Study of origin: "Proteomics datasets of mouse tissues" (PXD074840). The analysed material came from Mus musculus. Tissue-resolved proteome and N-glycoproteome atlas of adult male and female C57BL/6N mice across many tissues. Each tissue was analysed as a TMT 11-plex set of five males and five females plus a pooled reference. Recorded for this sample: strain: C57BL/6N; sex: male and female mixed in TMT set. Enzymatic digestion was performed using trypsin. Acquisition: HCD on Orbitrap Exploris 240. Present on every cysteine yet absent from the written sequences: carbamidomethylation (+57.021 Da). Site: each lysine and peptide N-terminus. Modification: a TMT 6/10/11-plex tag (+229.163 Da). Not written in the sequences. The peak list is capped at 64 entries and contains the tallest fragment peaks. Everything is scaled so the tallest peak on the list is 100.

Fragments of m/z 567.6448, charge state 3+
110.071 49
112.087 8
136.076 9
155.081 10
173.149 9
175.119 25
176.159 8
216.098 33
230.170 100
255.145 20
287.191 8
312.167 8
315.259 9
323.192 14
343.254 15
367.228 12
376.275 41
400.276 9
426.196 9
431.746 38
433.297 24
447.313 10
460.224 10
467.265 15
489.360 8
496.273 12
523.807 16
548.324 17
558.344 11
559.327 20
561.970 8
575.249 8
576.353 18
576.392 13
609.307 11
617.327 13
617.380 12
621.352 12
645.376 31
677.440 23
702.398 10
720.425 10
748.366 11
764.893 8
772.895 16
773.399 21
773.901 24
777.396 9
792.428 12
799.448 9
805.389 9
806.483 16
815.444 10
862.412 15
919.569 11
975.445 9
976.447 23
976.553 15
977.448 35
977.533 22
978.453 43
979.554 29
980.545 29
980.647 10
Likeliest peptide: DDDRHLCLAK
Chance of being right: 0.90
Precursor mass error: +2.6 ppm
Explained intensity: 23%
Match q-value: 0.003
Measured neutral mass: 1699.913 Da
Order taken from the database: D1-D2, R4-L6, C7-L8
Ion assignments: y1 at 376.275, y2 at 447.313, y4 at 720.425, y8²⁺ at 621.352, b2 at 460.224, b3 at 575.249, b5-NH3²⁺ at 426.196, parent-NH3³⁺ at 561.970, Imm-H at 110.071, Imm-R-NH3 at 112.087, intact tag at 230.170
Probable co-eluting peptide: GLCGMGGPR, 2+, precursor 567.29. Ions: y1 at 175.119, b2 at 400.276, b4 at 617.327, b5 at 748.366, b6 at 805.389, b7 at 862.412